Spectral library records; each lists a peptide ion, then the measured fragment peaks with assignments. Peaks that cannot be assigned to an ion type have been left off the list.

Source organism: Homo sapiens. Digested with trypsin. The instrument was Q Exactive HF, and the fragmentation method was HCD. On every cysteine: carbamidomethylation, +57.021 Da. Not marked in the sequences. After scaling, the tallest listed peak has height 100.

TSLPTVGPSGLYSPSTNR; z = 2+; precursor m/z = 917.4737
1533.778,21 y15 13C|1532.777,17 y15|1435.720,10 y14|1334.670,16 y13|1235.602,100 y12|
1218.582,6 y12-NH3|1217.599,4 y12-H2O|1178.580,54 y11|1081.533,6 y10|994.496,11 y9|
937.474,6 y8|824.391,24 y7|823.429,4 y16^2+|767.386,24 y15^2+ 13C|766.891,23 y15^2+|
668.342,4 y13^2+ 13C|667.838,4 y13^2+|661.326,20 y6|644.304,3 y6-NH3|618.304,6 y12^2+|
589.794,6 y11^2+|581.332,6 b6-H2O|574.295,22 y5|557.267,4 y5-NH3|482.259,3 b5-H2O|
381.213,3 b4-H2O|355.197,8 PTVG internal|341.181,3 VGPS internal|298.176,8 SLP internal|284.160,11 b3-H2O|
280.166,14 SLP-H2O internal|216.098,4 TN internal|201.124,4 SL internal|199.108,11 PT internal|189.087,6 b2|
181.097,19 PT-H2O internal|175.119,7 y1|171.113,7 GL internal|171.077,5 b2-H2O
Reliability: secure, 99%

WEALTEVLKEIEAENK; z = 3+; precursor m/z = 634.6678
1402.733,17 y12|1173.652,16 y10 13C|1172.643,14 y10|1155.642,6 y10-NH3|1073.582,43 y9|
960.498,51 y8|858.460,17 y15^2+|849.447,18 y15-H2O^2+|832.400,44 y7|814.387,10 y7-H2O|
812.417,6 b14-H2O^2+|793.932,25 y14^2+|758.427,12 y13^2+|703.356,29 y6|701.881,25 y12^2+|
651.359,6 y11^2+|590.275,28 y5|586.827,6 y10^2+|480.753,13 y8^2+|461.237,38 y4|
415.217,17 EALT internal|390.200,7 y3|387.166,6 b3|330.165,18 TEV internal|316.127,31 b2|
288.133,27 a2|261.156,55 y2|244.130,7 y2-NH3|242.185,13 LK internal|231.098,24 TE internal|
215.140,6 LT internal|213.086,9 TE-H2O internal|201.087,19 EA internal|197.128,6 LT-H2O internal|159.092,100 imm. W|
147.113,16 y1
Reliability: secure, 99%